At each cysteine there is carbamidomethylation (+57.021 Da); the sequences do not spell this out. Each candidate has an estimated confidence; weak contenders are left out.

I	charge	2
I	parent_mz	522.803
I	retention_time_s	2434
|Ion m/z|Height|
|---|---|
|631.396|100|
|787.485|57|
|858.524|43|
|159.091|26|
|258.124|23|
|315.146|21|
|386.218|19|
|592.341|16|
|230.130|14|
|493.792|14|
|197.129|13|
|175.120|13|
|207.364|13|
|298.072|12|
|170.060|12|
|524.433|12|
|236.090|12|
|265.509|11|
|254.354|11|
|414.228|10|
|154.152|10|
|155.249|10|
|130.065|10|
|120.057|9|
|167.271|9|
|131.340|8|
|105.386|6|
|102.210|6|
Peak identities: 159.09 imm(W) | 175.12 y1 | 197.13 int. VP | 230.13 a2 | 258.12 b2 | 315.15 b3 | 631.40 y5 | 787.49 y7 | 858.52 y8
Best hit: WAGVPVFIR
Reliability: 0.99
Modified residues: none
Intensity explained: 60%
Backbone bonds with an ion: 5 of 8
Taxon: Ferrimicrobium acidiphilum
Observed mass: 1043.591 Da

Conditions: The sample analysed here came from Ferrimicrobium acidiphilum DSM 19497. Sample conditions: strain: DSM 19497; material: cells. Proteolysis: trypsin. Note that the data were acquired on Orbitrap Fusion with HCD fragmentation.